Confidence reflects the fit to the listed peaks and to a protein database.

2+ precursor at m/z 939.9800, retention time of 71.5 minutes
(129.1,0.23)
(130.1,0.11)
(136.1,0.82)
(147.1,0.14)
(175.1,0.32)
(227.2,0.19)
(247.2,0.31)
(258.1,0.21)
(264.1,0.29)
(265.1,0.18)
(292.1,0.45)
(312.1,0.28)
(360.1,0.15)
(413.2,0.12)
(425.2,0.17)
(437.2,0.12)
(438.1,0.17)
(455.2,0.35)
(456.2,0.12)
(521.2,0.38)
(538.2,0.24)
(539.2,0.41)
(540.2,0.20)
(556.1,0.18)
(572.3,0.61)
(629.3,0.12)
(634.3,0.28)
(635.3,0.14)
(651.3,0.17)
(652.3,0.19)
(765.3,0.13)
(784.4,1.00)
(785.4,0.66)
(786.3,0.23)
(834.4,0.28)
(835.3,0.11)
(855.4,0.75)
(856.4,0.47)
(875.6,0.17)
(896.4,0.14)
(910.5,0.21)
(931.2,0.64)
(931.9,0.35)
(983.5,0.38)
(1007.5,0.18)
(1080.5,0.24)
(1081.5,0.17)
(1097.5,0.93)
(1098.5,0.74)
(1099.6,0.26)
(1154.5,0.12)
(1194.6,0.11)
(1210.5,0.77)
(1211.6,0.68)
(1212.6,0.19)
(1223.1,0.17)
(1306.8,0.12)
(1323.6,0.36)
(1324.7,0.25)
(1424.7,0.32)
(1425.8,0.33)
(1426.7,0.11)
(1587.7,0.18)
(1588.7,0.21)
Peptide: QYYTLLNQAPDFLHR (99%)
Calculated mass: 1877.9424 Da | Precursor mass error: +1.6 ppm | Matched intensity: 76% | Backbone bonds with an ion: 12 of 14 | Measured neutral mass: 1877.945 Da | Order not shown by the fragments: Q1-Y2, P10-D11
Fragment ions: y1 175.1 | y2 312.1 | y3 425.2 | y4 572.3 | y6 784.4 | y7 855.4 | y8 983.5 | y9 1097.5 | y10 1210.5 | y11 1323.6 | y12 1424.7 | y13 1587.7 | b2 292.1 | b3 455.2 | b4 556.1 | b7 896.4 | y9-NH3 1080.5 | b3-H2O 437.2 | b3-NH3 438.1 | b4-H2O 538.2 | b4-NH3 539.2 | b5-H2O 651.3 | b5-NH3 652.3 | b6-NH3 765.3 | b8-NH3 1007.5 | a2 264.1 | parent-H2O++ 931.2 | parent-NH3++ 931.9 | imm(Y) 136.1 | b3 M+1 456.2 | b4-NH3 M+1 540.2 | y6 M+1 785.4 | y7 M+1 856.4 | y9-NH3 M+1 1081.5 | y9 M+1 1098.5 | y10 M+1 1211.6 | y11 M+1 1324.7 | y12 M+1 1425.8 | y13 M+1 1588.7

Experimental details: Sample species: Xenopus laevis. Experimental condition: material: egg extract; extract: biotinylated H3.3 N-terminal tail peptide pull-down, streptavidin beads. Digestion enzyme: trypsin. The instrument was Orbitrap Fusion, and the fragmentation method was HCD. Fragment tolerance: 0.5 m/z.